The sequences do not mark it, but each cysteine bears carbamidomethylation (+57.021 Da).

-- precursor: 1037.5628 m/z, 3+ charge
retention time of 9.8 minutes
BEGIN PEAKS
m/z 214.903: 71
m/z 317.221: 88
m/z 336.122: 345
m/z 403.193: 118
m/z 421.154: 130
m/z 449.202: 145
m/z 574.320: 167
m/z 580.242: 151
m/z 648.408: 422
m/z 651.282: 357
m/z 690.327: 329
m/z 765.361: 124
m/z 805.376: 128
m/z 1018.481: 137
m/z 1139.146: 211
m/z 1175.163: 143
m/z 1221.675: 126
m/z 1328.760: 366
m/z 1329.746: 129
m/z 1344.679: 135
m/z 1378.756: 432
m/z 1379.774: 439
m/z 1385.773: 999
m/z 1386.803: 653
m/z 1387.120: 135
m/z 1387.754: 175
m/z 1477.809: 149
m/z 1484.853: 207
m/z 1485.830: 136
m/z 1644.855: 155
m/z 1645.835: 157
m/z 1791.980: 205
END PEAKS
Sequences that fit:
1) N(deam)GYLMAIAPTSSISILVGTTQTIEPIYKK, 0.85
Modified residues: deamidation on N1 | Calculated monoisotopic mass: 3109.6621 Da | Share of listed intensity explained: 32% | From protein: Ribonucleoside-diphosphate reductase subunit alpha (nrdA, P55982) | Organism: Helicobacter pylori | Observed mass: 3109.667 Da | Stretches of unproven order: N1-Y3, I7-L16, G18-E24, P25-K29
What each peak is: 336.122 b3 | 449.202 b4 | 580.242 b5 | 648.408 y5 | 651.282 b6 | 1378.756 y12 | 1379.774 y26-NH3^2 | 1477.809 y13

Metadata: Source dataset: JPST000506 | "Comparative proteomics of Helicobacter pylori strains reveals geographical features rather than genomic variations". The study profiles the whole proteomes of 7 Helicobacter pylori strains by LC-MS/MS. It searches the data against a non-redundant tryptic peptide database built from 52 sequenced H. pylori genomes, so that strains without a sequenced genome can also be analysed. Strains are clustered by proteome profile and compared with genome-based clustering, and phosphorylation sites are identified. Digestion of the proteins employed trypsin.